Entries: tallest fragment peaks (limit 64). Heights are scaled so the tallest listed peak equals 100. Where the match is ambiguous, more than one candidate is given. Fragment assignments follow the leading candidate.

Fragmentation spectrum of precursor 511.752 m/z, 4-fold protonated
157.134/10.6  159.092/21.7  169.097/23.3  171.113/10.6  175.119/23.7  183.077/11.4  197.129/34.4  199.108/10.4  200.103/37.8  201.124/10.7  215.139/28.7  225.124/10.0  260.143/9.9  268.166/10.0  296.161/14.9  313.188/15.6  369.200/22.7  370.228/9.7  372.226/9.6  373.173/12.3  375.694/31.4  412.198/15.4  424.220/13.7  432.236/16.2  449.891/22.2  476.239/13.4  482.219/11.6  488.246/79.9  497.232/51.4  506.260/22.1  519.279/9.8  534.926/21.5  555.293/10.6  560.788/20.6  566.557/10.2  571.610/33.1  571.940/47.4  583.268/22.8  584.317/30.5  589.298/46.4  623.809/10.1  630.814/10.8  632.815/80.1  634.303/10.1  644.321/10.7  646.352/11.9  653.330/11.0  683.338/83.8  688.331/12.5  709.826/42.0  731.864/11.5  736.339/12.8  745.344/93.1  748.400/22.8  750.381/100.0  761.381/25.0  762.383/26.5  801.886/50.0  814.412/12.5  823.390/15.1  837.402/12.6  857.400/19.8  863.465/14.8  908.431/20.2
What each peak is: y4 at 519.28; y4^2 at 260.14; y5 at 634.30; y12^2 at 709.83; y13^2 at 745.34; y13^3 at 497.23; y14^2 at 801.89; y14^3 at 534.93; y6-18^2 at 373.17; y13-18^2 at 736.34; y15-17^2 at 857.40; b2-18 at 225.12; b3-18 at 296.16; b4-18 at 424.22; b12-17^2 at 632.82; a2 at 215.14; internal LAQ at 313.19
Putative IDs: {"ELAQIAGRPTEDEDDKEK": 0.90}
PTMs: none
Formula: C84H138N24O35
Calculated monoisotopic mass: 2042.9756 Da
Share of listed intensity explained: 31%
Cleavages seen: 5 of 17
Observed mass: 2042.979 Da
Residues whose order the peaks leave open: E1-Q4, G7-E13, D15-K18
Another precursor seems to contribute: APTSGGAELPFHGHR [z=3] - b2 at 169.10; y1 at 175.12; y3 at 369.20; y4 at 506.26; y5 at 653.33; y6 at 750.38; y7 at 863.47

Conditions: The sample was sourced from Cricetulus griseus. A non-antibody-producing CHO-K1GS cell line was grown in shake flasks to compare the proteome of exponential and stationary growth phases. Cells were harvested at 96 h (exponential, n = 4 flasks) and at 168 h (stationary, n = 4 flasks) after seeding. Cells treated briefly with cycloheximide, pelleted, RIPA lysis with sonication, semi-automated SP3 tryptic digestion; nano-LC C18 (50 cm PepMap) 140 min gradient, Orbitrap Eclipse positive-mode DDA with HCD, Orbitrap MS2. Sample details: strain: CHO-K1GS (non-antibody producing); material: cell pellet; medium: CD FortiCHO with 4 mM L-glutamine; treatment: cycloheximide before harvest; dose: 100 µg/ml for 5 min; time: 96 h (exponential phase). Protein digestion was performed with trypsin. Mass spectrometer Orbitrap Eclipse, fragmentation HCD.